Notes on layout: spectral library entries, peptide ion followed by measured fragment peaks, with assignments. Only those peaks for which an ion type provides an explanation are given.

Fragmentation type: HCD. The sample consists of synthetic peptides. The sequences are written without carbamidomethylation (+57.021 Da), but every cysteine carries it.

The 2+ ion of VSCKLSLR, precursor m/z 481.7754
> 133.043[131] = C(cam) immonium
> 159.113[135] = a_2
> 175.119[144] = y_1
> 187.107[83] = b_2
> 242.185[44] = int KL
> 248.070[114] = int SC
> 288.202[33] = y_2
> 289.133[93] = int CK
> 308.710[53] = y_5++
> 329.128[125] = b_3-H2O
> 375.235[256] = y_3
> 376.163[35] = int SCK
> 379.721[32] = y_6-H2O++
> 380.214[48] = y_6-NH3++
> 388.725[475] = y_6++
> 423.238[55] = y_7-H2O++
> 423.732[35] = y_7-NH3++
> 432.241[999] = y_7++
> 472.771[116] = parent-H2O++
> 473.265[112] = parent-NH3++
> 488.319[596] = y_4
> 489.247[30] = int SCKL
> 588.315[32] = b_5
> 616.414[452] = y_5
> 776.444[361] = y_6
> 863.475[305] = y_7
Estimated confidence: near certain

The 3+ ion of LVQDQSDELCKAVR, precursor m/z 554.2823
> 175.119[10] = y_1
> 185.165[509] = a_2
> 213.160[361] = b_2
> 228.135[12] = int VQ
> 244.093[18] = int QD
> 341.219[75] = b_3
> 345.225[10] = y_3
> 373.721[14] = y_6++
> 438.242[29] = y_7++
> 456.247[15] = b_4
> 483.566[372] = y_12+++
> 495.756[27] = y_8++
> 516.589[97] = y_13+++
> 539.273[104] = y_9++
> 548.281[30] = parent-H2O+++
> 548.611[85] = parent-NH3+++
> 594.790[25] = y_10-NH3++
> 603.302[83] = y_10++
> 633.350[10] = y_5
> 660.816[322] = y_11++
> 715.842[77] = y_12-H2O++
> 716.335[256] = y_12-NH3++
> 724.845[999] = y_12++
> 774.380[85] = y_13++
Estimated confidence: near certain

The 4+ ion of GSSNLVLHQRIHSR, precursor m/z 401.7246
> 117.066[97] = a_2
> 145.061[125] = b_2
> 202.082[80] = int SN
> 315.166[44] = int SNL
> 349.538[54] = y_8+++
> 382.560[95] = y_9+++
> 387.470[139] = y_13++++
> 387.721[85] = y_13++++ iso1
> 397.222[422] = parent-H2O++++
> 397.472[327] = parent-NH3++++
> 420.255[149] = y_10+++
> 458.269[215] = y_11+++
> 467.260[149] = y_7++
> 487.279[999] = y_12+++
> 516.293[40] = y_13+++
> 523.802[281] = y_8++
> 573.336[284] = y_9++
> 629.878[162] = y_10++
Estimated confidence: near certain

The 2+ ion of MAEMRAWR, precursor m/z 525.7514
> 112.086[46] = R-NH3 immonium
> 175.091[159] = a_2
> 175.119[431] = y_1
> 203.085[202] = b_2
> 332.127[76] = b_3
> 360.192[999] = y_5++
> 424.708[85] = y_6++
> 432.235[83] = y_3
> 460.232[60] = y_7++
> 517.243[813] = parent-NH3++
> 571.310[72] = y_4-NH3
> 619.270[73] = b_5
> 690.303[56] = b_6
> 702.344[127] = y_5-NH3
> 831.394[273] = y_6-NH3
> 876.385[274] = b_7
> 902.430[259] = y_7-NH3
Estimated confidence: near certain